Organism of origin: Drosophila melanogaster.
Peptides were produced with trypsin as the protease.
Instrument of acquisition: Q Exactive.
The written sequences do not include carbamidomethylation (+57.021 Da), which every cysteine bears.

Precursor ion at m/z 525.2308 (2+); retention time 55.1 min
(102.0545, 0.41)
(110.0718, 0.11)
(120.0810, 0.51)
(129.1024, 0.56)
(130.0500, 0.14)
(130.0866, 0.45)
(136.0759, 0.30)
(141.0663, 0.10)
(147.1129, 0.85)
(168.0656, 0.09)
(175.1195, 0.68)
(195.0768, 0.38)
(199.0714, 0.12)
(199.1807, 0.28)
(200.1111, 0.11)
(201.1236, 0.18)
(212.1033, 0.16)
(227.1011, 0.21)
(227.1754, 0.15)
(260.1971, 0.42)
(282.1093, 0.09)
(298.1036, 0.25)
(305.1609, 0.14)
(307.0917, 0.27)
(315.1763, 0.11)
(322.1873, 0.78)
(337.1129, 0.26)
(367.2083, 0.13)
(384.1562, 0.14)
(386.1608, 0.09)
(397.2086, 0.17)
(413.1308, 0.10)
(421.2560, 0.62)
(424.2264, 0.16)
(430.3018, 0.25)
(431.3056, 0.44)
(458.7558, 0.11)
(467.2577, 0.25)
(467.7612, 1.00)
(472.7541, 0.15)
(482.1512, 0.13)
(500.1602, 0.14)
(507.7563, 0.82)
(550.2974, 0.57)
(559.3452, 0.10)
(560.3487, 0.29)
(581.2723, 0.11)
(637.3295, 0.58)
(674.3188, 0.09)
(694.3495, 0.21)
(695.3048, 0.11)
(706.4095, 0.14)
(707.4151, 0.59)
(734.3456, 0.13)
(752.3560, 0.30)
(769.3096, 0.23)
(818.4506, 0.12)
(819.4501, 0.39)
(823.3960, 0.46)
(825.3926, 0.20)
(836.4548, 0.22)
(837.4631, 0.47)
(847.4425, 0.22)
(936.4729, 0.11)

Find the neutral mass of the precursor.
M = (m/z − 1.00728) × 2 = 1048.447 Da.

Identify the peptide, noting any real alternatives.
1. [Gln->pyro-Glu]-QGEDSEVFR 0.99

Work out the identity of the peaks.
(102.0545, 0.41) [E immonium]
(110.0718, 0.11) [?]
(120.0810, 0.51) [F immonium]
(129.1024, 0.56) [?]
(130.0500, 0.14) [?]
(130.0866, 0.45) [?]
(136.0759, 0.30) [?]
(141.0663, 0.10) [a2]
(147.1129, 0.85) [?]
(168.0656, 0.09) [?]
(175.1195, 0.68) [y1]
(195.0768, 0.38) [?]
(199.0714, 0.12) [?]
(199.1807, 0.28) [?]
(200.1111, 0.11) [?]
(201.1236, 0.18) [?]
(212.1033, 0.16) [?]
(227.1011, 0.21) [?]
(227.1754, 0.15) [?]
(260.1971, 0.42) [?]
(282.1093, 0.09) [?]
(298.1036, 0.25) [b3]
(305.1609, 0.14) [y2-NH3]
(307.0917, 0.27) [?]
(315.1763, 0.11) [?]
(322.1873, 0.78) [y2]
(337.1129, 0.26) [?]
(367.2083, 0.13) [?]
(384.1562, 0.14) [?]
(386.1608, 0.09) [?]
(397.2086, 0.17) [?]
(413.1308, 0.10) [b4]
(421.2560, 0.62) [y3]
(424.2264, 0.16) [?]
(430.3018, 0.25) [?]
(431.3056, 0.44) [?]
(458.7558, 0.11) [?]
(467.2577, 0.25) [?]
(467.7612, 1.00) [?]
(472.7541, 0.15) [?]
(482.1512, 0.13) [b5-H2O]
(500.1602, 0.14) [b5]
(507.7563, 0.82) [?]
(550.2974, 0.57) [y4]
(559.3452, 0.10) [?]
(560.3487, 0.29) [?]
(581.2723, 0.11) [?]
(637.3295, 0.58) [y5]
(674.3188, 0.09) [?]
(694.3495, 0.21) [?]
(695.3048, 0.11) [?]
(706.4095, 0.14) [?]
(707.4151, 0.59) [?]
(734.3456, 0.13) [y6-H2O]
(752.3560, 0.30) [y6]
(769.3096, 0.23) [?]
(818.4506, 0.12) [?]
(819.4501, 0.39) [?]
(823.3960, 0.46) [?]
(825.3926, 0.20) [?]
(836.4548, 0.22) [?]
(837.4631, 0.47) [?]
(847.4425, 0.22) [?]
(936.4729, 0.11) [?]

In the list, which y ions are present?
y1, y2, y3, y4, y5 and y6.

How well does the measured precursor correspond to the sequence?
With a calculated m/z of 525.2304, the error comes to +0.9 ppm.

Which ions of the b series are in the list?
b3, b4 and b5.

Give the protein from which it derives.
Male fertility factor kl3 (kl-3, A8Y5B7), residues 2388 to 2396.